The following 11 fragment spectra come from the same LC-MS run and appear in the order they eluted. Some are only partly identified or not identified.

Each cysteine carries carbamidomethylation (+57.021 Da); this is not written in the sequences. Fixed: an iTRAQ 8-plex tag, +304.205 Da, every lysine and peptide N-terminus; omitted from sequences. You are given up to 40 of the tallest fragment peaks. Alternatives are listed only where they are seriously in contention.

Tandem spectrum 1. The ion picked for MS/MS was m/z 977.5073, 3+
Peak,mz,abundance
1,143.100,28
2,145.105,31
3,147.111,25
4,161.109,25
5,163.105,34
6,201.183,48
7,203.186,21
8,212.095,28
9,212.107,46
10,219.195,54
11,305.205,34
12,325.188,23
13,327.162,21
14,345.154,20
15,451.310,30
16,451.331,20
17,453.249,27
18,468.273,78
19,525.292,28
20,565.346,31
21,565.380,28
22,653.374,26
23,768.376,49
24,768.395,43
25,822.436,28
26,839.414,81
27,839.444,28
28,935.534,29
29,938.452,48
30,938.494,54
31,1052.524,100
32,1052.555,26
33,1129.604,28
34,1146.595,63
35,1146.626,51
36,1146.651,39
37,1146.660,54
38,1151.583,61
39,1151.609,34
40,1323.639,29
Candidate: YGQDAVNVGDEGGFAPNIQENK (confident)
Calculated monoisotopic mass: 2929.4667 Da
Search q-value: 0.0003
Stretches of unproven order: Q3-D4, G9-D10, E11-A15, P16-N17, I18-N21
Marked peaks: [(1052.524, "b7+"), (839.414, "b5+"), (468.273, "b1+"), (1151.583, "b8+"), (938.494, "b6+"), (1146.626, "y7+"), (768.376, "b4+"), (451.310, "y1+"), (935.534, "y5+"), (1323.639, "b10+"), (525.292, "b2+"), (1129.604, "y7-NH3+")]

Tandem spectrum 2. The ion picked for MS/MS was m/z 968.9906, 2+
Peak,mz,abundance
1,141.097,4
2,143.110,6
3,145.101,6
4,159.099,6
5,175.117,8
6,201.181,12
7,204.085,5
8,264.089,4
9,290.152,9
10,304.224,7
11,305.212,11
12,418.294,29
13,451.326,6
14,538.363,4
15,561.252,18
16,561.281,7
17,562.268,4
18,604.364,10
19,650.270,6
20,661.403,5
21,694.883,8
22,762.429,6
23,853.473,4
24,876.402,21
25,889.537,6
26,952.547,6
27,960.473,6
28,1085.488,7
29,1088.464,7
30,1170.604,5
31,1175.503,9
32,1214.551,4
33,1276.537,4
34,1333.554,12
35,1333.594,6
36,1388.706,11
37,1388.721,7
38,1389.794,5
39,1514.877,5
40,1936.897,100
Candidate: IWGTSPDSIDAAEDR (confident)
Calculated monoisotopic mass: 1935.9481 Da
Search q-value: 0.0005
Stretches of unproven order: P6-D7, S8-D10, A11-D14
Marked peaks: [(418.294, "b1+"), (876.402, "y8+"), (561.252, "y5+"), (305.212, "whole tag"), (604.364, "b2+"), (1175.503, "y11+"), (175.117, "y1+"), (1088.464, "y10+"), (762.429, "b4+"), (1333.594, "y13+"), (960.473, "precursor-NH3++"), (661.403, "b3+"), (1276.537, "y12+")]

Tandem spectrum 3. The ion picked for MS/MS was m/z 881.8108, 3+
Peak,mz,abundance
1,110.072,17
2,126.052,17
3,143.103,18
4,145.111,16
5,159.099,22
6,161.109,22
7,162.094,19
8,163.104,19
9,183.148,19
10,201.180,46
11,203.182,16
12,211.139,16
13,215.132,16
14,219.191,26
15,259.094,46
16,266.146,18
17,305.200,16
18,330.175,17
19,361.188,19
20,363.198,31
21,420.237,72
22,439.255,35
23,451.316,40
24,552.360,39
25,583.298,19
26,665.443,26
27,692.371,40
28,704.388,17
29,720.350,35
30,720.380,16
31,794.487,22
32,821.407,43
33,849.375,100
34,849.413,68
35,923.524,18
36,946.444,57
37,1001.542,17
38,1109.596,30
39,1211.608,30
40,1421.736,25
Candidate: DYHEPPPAPLIDAEELTK (confident)
Calculated monoisotopic mass: 2642.4053 Da
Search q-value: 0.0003
Species: Arachis hypogaea
Stretches of unproven order: P6-A8, P9-L10, D12-A13
Marked peaks: [(420.237, "b1+"), (849.413, "b4+"), (946.444, "b5+"), (821.407, "a4+"), (692.371, "a3+"), (451.316, "y1+"), (552.360, "y2+"), (439.255, "int(PLID)"), (720.350, "b3+"), (363.198, "int(PPPA)"), (1211.608, "b8+"), (1109.596, "y7+"), (665.443, "y3+"), (1421.736, "b10+"), (794.487, "y4+"), (583.298, "b2+"), (923.524, "y5+"), (266.146, "int(PPA)"), (110.072, "imm(H)")]

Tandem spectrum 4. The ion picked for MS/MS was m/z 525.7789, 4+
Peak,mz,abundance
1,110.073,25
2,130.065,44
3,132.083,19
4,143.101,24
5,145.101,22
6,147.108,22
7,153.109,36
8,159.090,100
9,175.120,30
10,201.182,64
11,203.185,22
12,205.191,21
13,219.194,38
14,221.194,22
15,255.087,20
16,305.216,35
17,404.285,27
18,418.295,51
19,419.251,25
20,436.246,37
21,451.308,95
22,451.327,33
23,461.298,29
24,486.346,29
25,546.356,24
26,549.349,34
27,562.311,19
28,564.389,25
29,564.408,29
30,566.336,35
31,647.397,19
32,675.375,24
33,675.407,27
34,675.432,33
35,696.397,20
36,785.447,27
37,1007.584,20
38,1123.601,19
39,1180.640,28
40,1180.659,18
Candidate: QEFIDIVETVYRGAR (doubtful) or AADLGTWQEMEIK (doubtful)
Marked peaks for the leading candidate: [(175.120, "y1+"), (696.397, "y12++"), (562.311, "b2+")]

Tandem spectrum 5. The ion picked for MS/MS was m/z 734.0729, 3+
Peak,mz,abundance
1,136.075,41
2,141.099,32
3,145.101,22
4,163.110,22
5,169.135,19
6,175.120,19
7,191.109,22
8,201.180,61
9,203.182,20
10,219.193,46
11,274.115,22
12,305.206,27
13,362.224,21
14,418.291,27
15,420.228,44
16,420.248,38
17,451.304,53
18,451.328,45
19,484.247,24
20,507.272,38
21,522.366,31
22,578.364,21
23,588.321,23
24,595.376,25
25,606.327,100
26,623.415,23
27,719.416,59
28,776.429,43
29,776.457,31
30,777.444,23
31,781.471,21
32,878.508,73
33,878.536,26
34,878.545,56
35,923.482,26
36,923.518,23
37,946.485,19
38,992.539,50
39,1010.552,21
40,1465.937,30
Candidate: DSVLGFSVNVPGTTAK (confident)
Calculated monoisotopic mass: 2199.2361 Da
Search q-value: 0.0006
Stretches of unproven order: V3-L4, V8-V10, G12-T13
Marked peaks: [(719.416, "b4+"), (992.539, "b7-H2O+"), (451.328, "y1+"), (420.248, "b1+"), (507.272, "b2+"), (776.457, "b5+"), (522.366, "y2+"), (878.536, "y6+"), (588.321, "b3-H2O+"), (623.415, "y3+"), (923.518, "b6+"), (1010.552, "b7+"), (781.471, "y5+")]

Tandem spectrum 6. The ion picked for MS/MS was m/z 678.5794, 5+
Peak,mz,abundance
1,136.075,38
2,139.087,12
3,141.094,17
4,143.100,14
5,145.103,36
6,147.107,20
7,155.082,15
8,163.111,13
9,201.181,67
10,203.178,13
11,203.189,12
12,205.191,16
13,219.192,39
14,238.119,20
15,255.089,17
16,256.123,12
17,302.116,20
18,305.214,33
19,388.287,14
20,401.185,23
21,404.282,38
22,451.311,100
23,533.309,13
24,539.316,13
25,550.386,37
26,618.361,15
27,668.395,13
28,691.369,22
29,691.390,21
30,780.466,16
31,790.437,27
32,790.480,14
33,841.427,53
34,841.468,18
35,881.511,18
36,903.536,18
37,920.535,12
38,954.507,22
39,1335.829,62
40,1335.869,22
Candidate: VETGVLKPGM[+15.9949]VVTFGPTGLTTEVK (fairly confident)
Calculated monoisotopic mass: 3387.9455 Da
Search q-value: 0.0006
Stretches of unproven order: T3-G4, P8-L19, T21-E22
Marked peaks: [(451.311, "y1+"), (1335.829, "b7+"), (404.282, "b1+"), (550.386, "y2+"), (790.437, "b5+"), (691.390, "b4+"), (881.511, "y5+"), (903.536, "b6+"), (780.466, "y4+"), (533.309, "b2+")]

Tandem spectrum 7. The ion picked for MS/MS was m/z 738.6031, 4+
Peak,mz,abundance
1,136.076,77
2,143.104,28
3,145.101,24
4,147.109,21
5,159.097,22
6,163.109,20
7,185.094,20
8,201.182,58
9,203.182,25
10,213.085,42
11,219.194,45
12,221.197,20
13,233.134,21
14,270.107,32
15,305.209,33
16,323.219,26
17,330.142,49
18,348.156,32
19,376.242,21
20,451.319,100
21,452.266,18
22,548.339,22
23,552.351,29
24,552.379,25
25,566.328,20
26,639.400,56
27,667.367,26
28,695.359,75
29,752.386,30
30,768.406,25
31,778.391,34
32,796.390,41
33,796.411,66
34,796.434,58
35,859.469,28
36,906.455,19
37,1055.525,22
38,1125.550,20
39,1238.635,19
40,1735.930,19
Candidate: FGGETPYSIM[+15.9949]FGPDICGYSTK (fairly confident)
Calculated monoisotopic mass: 2950.4342 Da
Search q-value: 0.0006
Stretches of unproven order: F1-G3, P6-C16, G17-Y18, S19-T20
Marked peaks: [(451.319, "y1+"), (136.076, "imm(Y)"), (695.359, "b4+"), (796.411, "b5+"), (639.400, "y3+"), (330.142, "int(PYS-H2O)"), (778.391, "b5-H2O+"), (348.156, "int(PYS)"), (270.107, "int(GPD)"), (859.469, "y5+"), (667.367, "a4+"), (1125.550, "b8-H2O+"), (566.328, "b3+"), (1238.635, "b9-H2O+")]

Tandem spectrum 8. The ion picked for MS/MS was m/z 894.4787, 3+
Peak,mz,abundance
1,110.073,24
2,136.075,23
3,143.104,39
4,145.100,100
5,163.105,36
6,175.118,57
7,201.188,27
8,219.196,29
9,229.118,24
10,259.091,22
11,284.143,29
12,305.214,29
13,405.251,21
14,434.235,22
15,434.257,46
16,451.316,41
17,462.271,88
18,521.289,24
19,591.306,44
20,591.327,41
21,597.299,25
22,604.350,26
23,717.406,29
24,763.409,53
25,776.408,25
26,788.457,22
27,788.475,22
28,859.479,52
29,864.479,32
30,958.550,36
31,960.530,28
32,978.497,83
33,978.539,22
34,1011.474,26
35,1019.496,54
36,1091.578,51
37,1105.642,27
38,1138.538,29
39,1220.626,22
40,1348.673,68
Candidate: QGNIAAVFVEPIQGEGGIYSATR (fairly confident)
Calculated monoisotopic mass: 2680.4127 Da
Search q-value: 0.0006
Stretches of unproven order: Q1-I4, V9-E10, P11-I12, Q13-I18, S20-T22
Marked peaks: [(1348.673, "y13+"), (175.118, "y1+"), (859.479, "b6+"), (958.550, "b7+"), (717.406, "b4+"), (1138.538, "y11+"), (1105.642, "b8+"), (597.299, "y5+"), (136.075, "imm(Y)"), (788.457, "b5+"), (434.235, "y4+")]

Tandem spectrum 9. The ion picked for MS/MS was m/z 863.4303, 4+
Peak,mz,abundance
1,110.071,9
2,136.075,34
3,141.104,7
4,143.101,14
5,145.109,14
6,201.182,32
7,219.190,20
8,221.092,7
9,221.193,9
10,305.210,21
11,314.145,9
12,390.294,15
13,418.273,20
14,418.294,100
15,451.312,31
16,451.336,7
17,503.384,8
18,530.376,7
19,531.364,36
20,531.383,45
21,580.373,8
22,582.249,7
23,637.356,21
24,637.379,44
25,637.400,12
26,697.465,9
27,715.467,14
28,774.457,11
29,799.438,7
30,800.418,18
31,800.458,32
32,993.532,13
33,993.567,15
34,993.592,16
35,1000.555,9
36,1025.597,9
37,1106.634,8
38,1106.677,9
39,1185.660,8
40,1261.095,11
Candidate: IIPSFMIQGGDFTHGNGMGGESIYGEK (fairly confident)
Calculated monoisotopic mass: 3449.7209 Da
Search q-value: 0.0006
Species: Arachis hypogaea
Stretches of unproven order: P3-S4, F5-M6, Q8-E21, S22-I23, G25-E26
Marked peaks: [(418.294, "b1+"), (531.383, "b2+"), (637.379, "y3+"), (136.075, "imm(Y)"), (800.458, "y4+"), (451.312, "y1+"), (305.210, "whole tag"), (390.294, "a1+"), (993.567, "b6+"), (715.467, "b4+"), (1261.095, "b22-NH3++"), (697.465, "b4-H2O+"), (110.071, "imm(H)"), (1106.677, "b7+"), (1000.555, "y6+"), (503.384, "a2+"), (221.092, "int(YG)")]

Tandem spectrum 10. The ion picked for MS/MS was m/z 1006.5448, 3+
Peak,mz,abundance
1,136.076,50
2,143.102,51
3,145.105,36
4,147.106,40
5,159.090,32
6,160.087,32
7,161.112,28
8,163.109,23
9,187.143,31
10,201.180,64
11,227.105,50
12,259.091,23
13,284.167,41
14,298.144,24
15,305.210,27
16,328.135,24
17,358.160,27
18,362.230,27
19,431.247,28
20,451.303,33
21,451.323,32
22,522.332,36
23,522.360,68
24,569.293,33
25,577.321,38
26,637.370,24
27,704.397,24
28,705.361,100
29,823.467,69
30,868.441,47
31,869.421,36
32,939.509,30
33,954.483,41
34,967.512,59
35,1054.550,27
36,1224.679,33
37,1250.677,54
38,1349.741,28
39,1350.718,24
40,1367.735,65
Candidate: GSQQYVSLTVPELTQQMWDAK (confident)
Calculated monoisotopic mass: 3016.5789 Da
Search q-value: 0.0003
Stretches of unproven order: S2-Q3, Q4-Y5, L8-V10, P11-Q16
Marked peaks: [(823.467, "y4+"), (522.360, "y2+"), (1367.735, "b10+"), (967.512, "b6+"), (1250.677, "b9-H2O+"), (136.076, "imm(Y)"), (868.441, "b5+"), (954.483, "y5+"), (577.321, "b3+"), (569.293, "int(PELTQ)"), (159.090, "imm(W)"), (451.323, "y1+"), (939.509, "a6+"), (1349.741, "b10-H2O+"), (431.247, "b2-H2O+"), (305.210, "whole tag"), (1054.550, "b7+"), (362.230, "b1+"), (637.370, "y3+"), (1350.718, "b10-NH3+")]

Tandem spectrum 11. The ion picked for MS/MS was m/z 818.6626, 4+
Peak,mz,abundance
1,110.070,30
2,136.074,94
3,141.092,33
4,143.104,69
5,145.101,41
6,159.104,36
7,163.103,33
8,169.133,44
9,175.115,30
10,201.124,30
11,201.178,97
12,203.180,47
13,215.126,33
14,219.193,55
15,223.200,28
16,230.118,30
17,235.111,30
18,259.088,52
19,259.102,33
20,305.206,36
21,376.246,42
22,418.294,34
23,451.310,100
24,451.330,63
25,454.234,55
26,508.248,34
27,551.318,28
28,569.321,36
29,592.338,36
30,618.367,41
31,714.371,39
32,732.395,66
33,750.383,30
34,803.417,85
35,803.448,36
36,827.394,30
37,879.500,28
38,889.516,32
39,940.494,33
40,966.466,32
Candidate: YTYAYQEPMPVEQLVQSLCDTK (tentative)
Marked peaks: [(451.310, "y1+"), (136.074, "imm(Y)"), (803.417, "b4+"), (732.395, "b3+"), (714.371, "b3-H2O+"), (569.321, "b2+"), (940.494, "y5+"), (966.466, "b5+"), (551.318, "b2-H2O+")]

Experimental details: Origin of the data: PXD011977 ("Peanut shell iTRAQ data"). The biological source of the sample is Arachis hypogaea. Sample details: run type: fraction series; material: shell; extract: high-pH reversed-phase peptide fraction; itraq channels: mixed treatment conditions. Digest: trypsin. Which instrument? TripleTOF 5600.